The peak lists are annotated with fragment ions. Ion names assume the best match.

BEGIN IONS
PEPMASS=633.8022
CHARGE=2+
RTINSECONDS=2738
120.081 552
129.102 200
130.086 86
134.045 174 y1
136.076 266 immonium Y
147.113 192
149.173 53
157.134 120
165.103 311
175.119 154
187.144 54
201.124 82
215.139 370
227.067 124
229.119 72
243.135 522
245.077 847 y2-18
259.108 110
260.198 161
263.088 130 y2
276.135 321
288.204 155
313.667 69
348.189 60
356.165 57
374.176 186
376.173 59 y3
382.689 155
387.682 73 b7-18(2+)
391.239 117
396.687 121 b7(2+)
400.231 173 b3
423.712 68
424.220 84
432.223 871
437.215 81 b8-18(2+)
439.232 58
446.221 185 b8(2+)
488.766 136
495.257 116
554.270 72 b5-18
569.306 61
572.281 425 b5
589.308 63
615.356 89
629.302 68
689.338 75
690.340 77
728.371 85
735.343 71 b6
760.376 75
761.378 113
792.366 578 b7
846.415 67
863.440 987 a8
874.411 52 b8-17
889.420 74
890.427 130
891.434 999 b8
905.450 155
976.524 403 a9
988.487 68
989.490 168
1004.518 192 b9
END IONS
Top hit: RKDGDYGVIED
Match probability: 99%
PTMs: none
Formula: C53H83N15O21
Error: +0.8 ppm
Bonds covered: 7 of 10
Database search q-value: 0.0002
Protein match: Ribosome hibernation promoting factor (raiA, D5RD85)
Measured neutral mass: 1265.590 Da
Residues the ladder does not order: R1-D3, G4-D5
Probably co-isolated: FQVEAGHAGGYK, 2+, precursor 632.31. Ions: y1 147.11, b2 276.14, y4 424.22, y5 495.26, y7 689.34, y8 760.38, y9 889.42, y10 988.49

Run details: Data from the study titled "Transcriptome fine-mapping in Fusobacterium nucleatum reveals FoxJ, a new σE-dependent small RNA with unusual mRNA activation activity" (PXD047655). The biological material was derived from Fusobacterium nucleatum subsp. nucleatum ATCC 23726. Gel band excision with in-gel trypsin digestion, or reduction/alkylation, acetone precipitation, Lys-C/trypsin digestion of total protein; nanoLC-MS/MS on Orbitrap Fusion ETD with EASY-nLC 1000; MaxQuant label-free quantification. Sample conditions: strain: ATCC 23726; material: cells; genome: NZ_CP028109.1. Peptides were produced with trypsin as the protease. MS instrument: Orbitrap Fusion | fragmentation: HCD.